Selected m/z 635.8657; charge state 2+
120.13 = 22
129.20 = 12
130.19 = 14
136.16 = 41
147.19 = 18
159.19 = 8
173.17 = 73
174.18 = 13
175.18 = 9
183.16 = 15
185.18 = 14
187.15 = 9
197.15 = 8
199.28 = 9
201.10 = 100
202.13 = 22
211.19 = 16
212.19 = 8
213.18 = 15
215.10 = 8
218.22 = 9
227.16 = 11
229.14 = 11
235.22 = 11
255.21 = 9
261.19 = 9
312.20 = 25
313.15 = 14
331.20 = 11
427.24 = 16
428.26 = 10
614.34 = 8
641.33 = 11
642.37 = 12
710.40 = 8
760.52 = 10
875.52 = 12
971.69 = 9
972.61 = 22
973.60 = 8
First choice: SIVPDVDTLIAK (confidence 90%)
Modifications: none; Elemental formula: C57H99N13O19; Monoisotopic mass: 1269.7180 Da; Intensity explained: 41%; Bonds covered: 5 of 11; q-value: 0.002; Source protein: Electron transfer flavoprotein subunit beta (410308, A0A7M7R479); Organism: Apis mellifera; Cleavage: one end was not made by the enzyme; Order taken from the database: S1-I2, P4-L9
Peak annotations:
m/z 147.19: y1
m/z 218.22: y2
m/z 331.20: y3
m/z 971.69: y9
m/z 201.10: b2
m/z 129.20: y1-H2O
m/z 427.24: y4-NH3
m/z 642.37: y6-H2O
m/z 183.16: b2-H2O
m/z 173.17: a2

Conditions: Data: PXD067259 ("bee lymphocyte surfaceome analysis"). The material is from Apis mellifera. Conditions of this sample: material: hemocytes; extract: cell-surface tryptic shaving peptides. The peptides come from proteins digested with trypsin. Setup: Orbitrap Exploris 240, HCD. Fragment tolerance: 0.5 m/z.